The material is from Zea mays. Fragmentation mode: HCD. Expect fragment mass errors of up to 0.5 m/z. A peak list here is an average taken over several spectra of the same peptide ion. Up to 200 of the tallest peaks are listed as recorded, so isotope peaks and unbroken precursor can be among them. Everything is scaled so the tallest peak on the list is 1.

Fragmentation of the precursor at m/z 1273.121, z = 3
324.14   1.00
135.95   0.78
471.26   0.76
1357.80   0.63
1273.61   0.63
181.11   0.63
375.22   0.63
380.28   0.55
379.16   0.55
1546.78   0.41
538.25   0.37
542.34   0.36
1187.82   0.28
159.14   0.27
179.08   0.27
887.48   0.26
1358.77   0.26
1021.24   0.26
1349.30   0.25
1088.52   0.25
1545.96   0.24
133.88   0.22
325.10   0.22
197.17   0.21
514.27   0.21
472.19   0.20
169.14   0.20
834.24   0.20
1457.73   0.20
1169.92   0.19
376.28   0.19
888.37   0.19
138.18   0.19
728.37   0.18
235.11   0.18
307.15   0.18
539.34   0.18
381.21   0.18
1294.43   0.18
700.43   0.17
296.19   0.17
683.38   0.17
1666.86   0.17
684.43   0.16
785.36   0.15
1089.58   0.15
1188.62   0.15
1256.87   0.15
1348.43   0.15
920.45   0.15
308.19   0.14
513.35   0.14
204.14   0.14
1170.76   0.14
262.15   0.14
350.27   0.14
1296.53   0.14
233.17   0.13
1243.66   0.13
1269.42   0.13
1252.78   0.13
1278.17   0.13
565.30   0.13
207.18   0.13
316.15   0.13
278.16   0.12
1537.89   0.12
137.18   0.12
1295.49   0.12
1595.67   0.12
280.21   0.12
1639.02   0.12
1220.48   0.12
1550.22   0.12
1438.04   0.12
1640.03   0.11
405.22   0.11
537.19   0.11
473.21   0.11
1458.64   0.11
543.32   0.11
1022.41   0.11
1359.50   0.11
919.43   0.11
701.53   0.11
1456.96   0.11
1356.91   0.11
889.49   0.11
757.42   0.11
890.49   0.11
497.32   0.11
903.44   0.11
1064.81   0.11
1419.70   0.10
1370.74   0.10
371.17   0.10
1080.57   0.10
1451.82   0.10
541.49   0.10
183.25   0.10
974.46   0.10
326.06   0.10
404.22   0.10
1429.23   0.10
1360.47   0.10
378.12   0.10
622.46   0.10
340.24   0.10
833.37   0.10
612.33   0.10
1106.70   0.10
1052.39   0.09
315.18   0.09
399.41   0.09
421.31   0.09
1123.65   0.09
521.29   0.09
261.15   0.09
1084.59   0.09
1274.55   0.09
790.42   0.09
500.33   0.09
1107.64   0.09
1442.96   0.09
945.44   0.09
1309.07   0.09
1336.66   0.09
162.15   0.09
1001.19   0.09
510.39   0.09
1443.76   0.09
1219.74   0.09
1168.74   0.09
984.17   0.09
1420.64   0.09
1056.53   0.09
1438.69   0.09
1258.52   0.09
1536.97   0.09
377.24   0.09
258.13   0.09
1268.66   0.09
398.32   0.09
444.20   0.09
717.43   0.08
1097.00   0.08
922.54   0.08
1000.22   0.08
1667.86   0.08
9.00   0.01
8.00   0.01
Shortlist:
1. YC(+57.02)FAWGC(+57.02)C(+57.02)PLEGATC(+57.02)C(+57.02)DDHYSC(+57.02)C(+57.02)PHDYPVC(+57.02) (prob. 0.90)
Mods: carbamidomethylation on C2, carbamidomethylation on C7, carbamidomethylation on C8, carbamidomethylation on C15, carbamidomethylation on C16, carbamidomethylation on C22, carbamidomethylation on C23 and carbamidomethylation on C30; Calculated monoisotopic mass: 3816.3423 Da
Assigned peaks: 179.08 -> y1 | 278.16 -> y2 | 375.22 -> y3 | 538.25 -> y4 | 790.42 -> y6 | 887.48 -> y7 | 1294.43 -> y10 | 1123.65 -> y17 2+ | 324.14 -> b2 | 471.26 -> b3 | 542.34 -> b4 | 728.37 -> b5 | 785.36 -> b6 | 945.44 -> b7 | 296.19 -> a2 | 514.27 -> a4 | 135.95 -> immonium Y | 159.14 -> immonium W | 376.28 -> y3 isotope | 472.19 -> b3 isotope | 539.34 -> y4 isotope | 543.32 -> b4 isotope | 888.37 -> y7 isotope | 1295.49 -> y10 isotope